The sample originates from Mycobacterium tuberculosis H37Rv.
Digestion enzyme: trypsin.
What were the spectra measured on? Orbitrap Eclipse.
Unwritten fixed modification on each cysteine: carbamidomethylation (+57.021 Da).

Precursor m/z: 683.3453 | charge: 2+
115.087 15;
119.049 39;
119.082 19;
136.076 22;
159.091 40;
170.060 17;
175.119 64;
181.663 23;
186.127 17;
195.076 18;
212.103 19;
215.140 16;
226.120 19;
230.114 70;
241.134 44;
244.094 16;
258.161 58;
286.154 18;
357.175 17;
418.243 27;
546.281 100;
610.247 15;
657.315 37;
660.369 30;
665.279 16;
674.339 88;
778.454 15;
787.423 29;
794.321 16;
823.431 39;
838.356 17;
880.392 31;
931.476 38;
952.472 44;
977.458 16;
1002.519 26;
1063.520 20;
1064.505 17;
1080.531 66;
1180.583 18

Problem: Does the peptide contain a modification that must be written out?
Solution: No, none to report.

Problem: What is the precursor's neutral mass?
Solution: The m/z less the proton mass (1.00728), all multiplied by 2, is 1364.676 Da.

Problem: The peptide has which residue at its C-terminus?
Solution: It is arginine (R).

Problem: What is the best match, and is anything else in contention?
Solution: WVQEYLEATAR (99%)

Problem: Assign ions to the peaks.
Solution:
imm Y 136.076
imm W 159.091
y1 175.119
a2 258.161
b2 286.154
internal VQE 357.175
y4 418.243
y6 660.369
parent-18^2 674.339
y7 823.431
y8 952.472
y9 1080.531

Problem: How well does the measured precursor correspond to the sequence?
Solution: The calculated m/z comes out at 683.3435, for an error of +2.6 ppm.